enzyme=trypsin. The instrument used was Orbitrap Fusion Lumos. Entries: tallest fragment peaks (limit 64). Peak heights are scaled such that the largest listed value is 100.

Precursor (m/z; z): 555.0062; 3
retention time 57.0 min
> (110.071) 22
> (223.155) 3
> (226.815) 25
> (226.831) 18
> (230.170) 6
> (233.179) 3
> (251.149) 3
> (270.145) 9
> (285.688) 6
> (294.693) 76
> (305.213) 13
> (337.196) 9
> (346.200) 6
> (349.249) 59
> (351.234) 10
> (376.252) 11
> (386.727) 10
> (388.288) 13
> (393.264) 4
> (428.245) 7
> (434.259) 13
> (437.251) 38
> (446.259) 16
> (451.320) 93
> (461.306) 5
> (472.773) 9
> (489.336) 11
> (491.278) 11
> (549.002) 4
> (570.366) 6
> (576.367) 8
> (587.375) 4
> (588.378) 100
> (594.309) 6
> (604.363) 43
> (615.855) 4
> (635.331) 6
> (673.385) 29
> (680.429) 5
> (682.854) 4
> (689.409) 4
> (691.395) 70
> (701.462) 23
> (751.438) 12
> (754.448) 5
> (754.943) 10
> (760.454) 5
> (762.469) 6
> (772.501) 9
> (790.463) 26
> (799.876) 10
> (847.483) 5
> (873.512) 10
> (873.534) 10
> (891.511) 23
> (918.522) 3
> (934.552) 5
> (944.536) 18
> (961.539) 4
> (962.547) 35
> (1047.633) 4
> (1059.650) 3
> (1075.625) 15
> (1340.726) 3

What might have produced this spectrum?
(+304.21)-EGLSVTAIHK(+304.21) 0.99

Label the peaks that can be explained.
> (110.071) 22 imm H
> (223.155) 3 int(IH-CO)
> (226.815) 25 ?
> (226.831) 18 ?
> (230.170) 6 ?
> (233.179) 3 ?
> (251.149) 3 int(IH)
> (270.145) 9 ?
> (285.688) 6 ?
> (294.693) 76 y(2)^2
> (305.213) 13 intact tag
> (337.196) 9 ?
> (346.200) 6 ?
> (349.249) 59 ?
> (351.234) 10 y(3)^2
> (376.252) 11 ?
> (386.727) 10 ?
> (388.288) 13 ?
> (393.264) 4 ?
> (428.245) 7 ?
> (434.259) 13 b(1)
> (437.251) 38 ?
> (446.259) 16 ?
> (451.320) 93 y(1)
> (461.306) 5 ?
> (472.773) 9 ?
> (489.336) 11 ?
> (491.278) 11 b(2)
> (549.002) 4 parent-H2O^3
> (570.366) 6 y(2)-H2O
> (576.367) 8 a(3)
> (587.375) 4 ?
> (588.378) 100 y(2)
> (594.309) 6 ?
> (604.363) 43 b(3)
> (615.855) 4 ?
> (635.331) 6 ?
> (673.385) 29 b(4)-H2O
> (680.429) 5 ?
> (682.854) 4 ?
> (689.409) 4 ?
> (691.395) 70 b(4)
> (701.462) 23 y(3)
> (751.438) 12 ?
> (754.448) 5 ?
> (754.943) 10 ?
> (760.454) 5 ?
> (762.469) 6 a(5)
> (772.501) 9 y(4)
> (790.463) 26 b(5)
> (799.876) 10 ?
> (847.483) 5 ?
> (873.512) 10 ?
> (873.534) 10 ?
> (891.511) 23 b(6)
> (918.522) 3 ?
> (934.552) 5 a(7)
> (944.536) 18 b(7)-H2O
> (961.539) 4 ?
> (962.547) 35 b(7)
> (1047.633) 4 a(8)
> (1059.650) 3 y(7)
> (1075.625) 15 b(8)
> (1340.726) 3 ?